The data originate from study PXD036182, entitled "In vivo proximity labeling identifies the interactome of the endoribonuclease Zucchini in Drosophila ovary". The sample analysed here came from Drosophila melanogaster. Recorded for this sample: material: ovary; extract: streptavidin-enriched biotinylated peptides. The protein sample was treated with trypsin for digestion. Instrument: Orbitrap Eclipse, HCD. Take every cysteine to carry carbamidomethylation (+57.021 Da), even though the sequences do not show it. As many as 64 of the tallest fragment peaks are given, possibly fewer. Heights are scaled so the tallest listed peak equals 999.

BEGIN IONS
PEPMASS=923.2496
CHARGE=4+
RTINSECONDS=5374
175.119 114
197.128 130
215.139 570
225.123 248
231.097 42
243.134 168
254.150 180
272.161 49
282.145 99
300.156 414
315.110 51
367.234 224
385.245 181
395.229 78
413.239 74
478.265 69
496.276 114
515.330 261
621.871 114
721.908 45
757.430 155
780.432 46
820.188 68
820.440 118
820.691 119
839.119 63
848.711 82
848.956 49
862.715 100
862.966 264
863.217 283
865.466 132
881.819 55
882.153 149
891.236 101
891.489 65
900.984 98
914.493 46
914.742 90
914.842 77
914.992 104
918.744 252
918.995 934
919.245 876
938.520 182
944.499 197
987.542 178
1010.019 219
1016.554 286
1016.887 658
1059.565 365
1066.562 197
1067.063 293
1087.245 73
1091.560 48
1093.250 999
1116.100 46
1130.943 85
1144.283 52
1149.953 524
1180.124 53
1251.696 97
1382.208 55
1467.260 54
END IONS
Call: ELGITESFAVKRQVLMSASEAAEMILRVDNIIR (prob. 0.99)
Modified residues: none
Elemental formula: C160H273N45O50S2
Mass error: +1.3 ppm
Matched intensity: 84%
Backbone bonds with an ion: 22 of 32
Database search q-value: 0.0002
From protein: T-complex protein 1 subunit beta (CCT2, Q9W392)
Position in protein: 490-522
Observed mass: 3688.969 Da
Peak identities: 175.119 = y_1; 215.139 = a_2; 225.123 = b_2-18; 231.097 = internal TE; 243.134 = b_2; 272.161 = a_3; 282.145 = b_3-18; 300.156 = b_3; 385.245 = a_4; 395.229 = b_4-18; 413.239 = b_4; 496.276 = b_5-18; 515.330 = y_4; 621.871 = y_10^2+; 721.908 = y_12^2+; 757.430 = y_13^2+; 839.119 = y_22^3+; 862.715 = y_31^4+; 862.966 = y_31^4+ isotope; 863.217 = y_31^4+ 2nd isotope; 865.466 = y_15^2+; 881.819 = y_23^3+; 882.153 = y_23^3+ isotope; 900.984 = y_16^2+; 914.842 = y_24^3+; 918.744 = prec-18^4+; 918.995 = prec-17^4+; 919.245 = prec-17^4+ isotope; 938.520 = y_25^3+; 944.499 = y_17^2+; 987.542 = y_26^3+; 1010.019 = y_18^2+; 1016.554 = y_27^3+; 1016.887 = y_27^3+ isotope; 1059.565 = y_28^3+; 1066.562 = y_19^2+; 1067.063 = y_19^2+ isotope; 1093.250 = y_29^3+; 1116.100 = y_20^2+; 1130.943 = y_30^3+; 1149.953 = y_31^3+; 1180.124 = y_21^2+